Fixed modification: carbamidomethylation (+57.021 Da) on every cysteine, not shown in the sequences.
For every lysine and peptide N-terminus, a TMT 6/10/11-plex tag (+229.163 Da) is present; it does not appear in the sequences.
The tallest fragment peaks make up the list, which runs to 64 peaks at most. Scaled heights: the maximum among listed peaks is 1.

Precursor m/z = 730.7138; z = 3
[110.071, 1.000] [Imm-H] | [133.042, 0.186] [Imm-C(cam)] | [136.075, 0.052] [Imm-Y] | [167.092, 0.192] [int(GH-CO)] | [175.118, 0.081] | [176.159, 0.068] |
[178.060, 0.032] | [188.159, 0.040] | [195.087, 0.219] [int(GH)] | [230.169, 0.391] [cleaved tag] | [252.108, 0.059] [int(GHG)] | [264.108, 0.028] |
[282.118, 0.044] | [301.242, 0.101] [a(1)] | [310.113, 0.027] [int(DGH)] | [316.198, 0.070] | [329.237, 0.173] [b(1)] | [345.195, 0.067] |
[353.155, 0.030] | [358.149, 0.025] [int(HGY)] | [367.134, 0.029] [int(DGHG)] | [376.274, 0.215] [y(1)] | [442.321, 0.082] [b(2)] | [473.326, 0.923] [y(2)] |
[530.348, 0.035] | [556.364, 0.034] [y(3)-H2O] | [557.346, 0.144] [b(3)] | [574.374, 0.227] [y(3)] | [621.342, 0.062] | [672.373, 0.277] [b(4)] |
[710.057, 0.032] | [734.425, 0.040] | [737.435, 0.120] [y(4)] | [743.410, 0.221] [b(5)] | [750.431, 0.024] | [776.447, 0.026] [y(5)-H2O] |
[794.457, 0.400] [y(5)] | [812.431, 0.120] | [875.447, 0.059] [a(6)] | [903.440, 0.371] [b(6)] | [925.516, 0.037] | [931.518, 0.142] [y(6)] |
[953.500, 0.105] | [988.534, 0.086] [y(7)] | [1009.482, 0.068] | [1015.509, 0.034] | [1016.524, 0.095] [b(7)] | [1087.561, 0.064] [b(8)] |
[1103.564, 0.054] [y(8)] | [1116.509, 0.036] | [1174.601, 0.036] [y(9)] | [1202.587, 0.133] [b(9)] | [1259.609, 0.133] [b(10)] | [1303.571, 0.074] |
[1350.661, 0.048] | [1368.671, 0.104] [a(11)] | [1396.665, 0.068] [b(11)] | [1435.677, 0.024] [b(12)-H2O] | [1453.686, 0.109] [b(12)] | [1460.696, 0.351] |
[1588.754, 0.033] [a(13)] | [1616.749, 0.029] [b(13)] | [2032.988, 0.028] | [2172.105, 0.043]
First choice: VIDDACLADGHGYTPK
Probability: 0.99
Chemical formula: C90[13C]8H154N22[15N]2O30S
Error: +0.1 ppm
Backbone bonds with an ion: 15 of 15
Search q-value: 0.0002
Protein: Proteasome subunit beta (NEMVEDRAFT_v1g167347, A7S7D6)
Location: 114-129
Species: Nematostella vectensis
Stretches of unproven order: none

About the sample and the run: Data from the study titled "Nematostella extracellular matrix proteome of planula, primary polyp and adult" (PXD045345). Sample source (organism): Nematostella vectensis. Conditions of this sample: material: decellularized mesoglea (extracellular matrix). The peptides come from proteins digested with trypsin. Run on Q Exactive.